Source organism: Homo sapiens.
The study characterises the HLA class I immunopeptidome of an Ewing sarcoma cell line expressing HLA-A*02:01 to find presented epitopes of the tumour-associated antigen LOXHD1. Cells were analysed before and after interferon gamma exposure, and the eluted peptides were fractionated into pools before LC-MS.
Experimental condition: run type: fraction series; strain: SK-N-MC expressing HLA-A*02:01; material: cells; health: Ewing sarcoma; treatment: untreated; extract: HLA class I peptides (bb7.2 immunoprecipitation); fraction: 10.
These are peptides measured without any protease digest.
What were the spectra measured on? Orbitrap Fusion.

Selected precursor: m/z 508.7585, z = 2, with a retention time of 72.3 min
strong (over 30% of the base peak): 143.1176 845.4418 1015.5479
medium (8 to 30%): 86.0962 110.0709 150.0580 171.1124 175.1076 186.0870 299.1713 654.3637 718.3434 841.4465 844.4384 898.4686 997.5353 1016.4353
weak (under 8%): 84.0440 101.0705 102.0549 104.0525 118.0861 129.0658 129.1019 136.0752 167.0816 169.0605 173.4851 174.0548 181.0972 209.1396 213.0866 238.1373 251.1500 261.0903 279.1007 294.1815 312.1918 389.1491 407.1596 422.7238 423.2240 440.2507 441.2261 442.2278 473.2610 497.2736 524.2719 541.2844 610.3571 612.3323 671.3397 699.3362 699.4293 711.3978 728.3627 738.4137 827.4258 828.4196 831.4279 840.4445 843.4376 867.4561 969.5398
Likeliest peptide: GQLPTIQEM - almost certain, 99%
Molecular formula: C43H73N11O15S
Precursor error: +1.6 ppm
Share of listed intensity explained: 29%
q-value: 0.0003
Species: Homo sapiens
Stretches of unproven order: G1-Q2, P4-T5
Peaks accounted for: {"84.04": "imm E-H2O", "86.10": "imm L/I", "101.07": "imm Q", "102.05": "imm E", "104.05": "imm M", "150.06": "y1", "169.06": "b2-NH3", "186.09": "b2", "261.09": "y2-H2O", "279.10": "y2", "294.18": "int. LPT-H2O", "299.17": "b3", "312.19": "int. LPT", "389.15": "y3-H2O", "407.16": "y3", "440.25": "int. QLPT", "497.27": "b5", "610.36": "b6", "718.34": "y6", "738.41": "b7", "831.43": "y7", "867.46": "b8"}